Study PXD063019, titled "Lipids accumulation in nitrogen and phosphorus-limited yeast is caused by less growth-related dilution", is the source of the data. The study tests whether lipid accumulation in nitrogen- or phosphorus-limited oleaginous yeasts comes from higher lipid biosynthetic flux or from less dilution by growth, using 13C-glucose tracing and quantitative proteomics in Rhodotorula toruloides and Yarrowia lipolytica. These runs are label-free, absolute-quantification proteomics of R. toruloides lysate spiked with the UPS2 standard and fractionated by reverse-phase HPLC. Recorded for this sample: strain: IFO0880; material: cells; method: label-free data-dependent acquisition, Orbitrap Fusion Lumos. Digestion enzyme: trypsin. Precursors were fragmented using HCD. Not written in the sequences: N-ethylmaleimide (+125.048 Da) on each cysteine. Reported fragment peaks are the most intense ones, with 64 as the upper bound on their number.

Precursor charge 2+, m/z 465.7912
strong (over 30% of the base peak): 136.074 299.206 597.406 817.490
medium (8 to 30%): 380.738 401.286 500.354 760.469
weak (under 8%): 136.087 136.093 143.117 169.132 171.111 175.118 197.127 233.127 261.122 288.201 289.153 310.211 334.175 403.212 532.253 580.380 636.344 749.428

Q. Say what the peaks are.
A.
175.118	y1 +R
288.201	y2 +L
401.286	y3 +I
500.354	y4 +V
597.406	y5 +P
299.206	y5++
760.469	y6 +Y
380.738	y6++
817.490	y7 +G
171.111	b2 +IG
334.175	b3 +Y
580.380	y5-NH3
143.117	a2
169.132	int PV-CO
197.127	int PV
233.127	int YP-CO
261.122	int YP
310.211	int PVI
136.074	imm. Y

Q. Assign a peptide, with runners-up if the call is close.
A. IGYPVILR
Conf.: secure
Probable co-eluting peptide: GVTHGLALLEPMR/3 at m/z 465.26, with y3 403.212, y4 532.253, b7 636.344, b8 749.428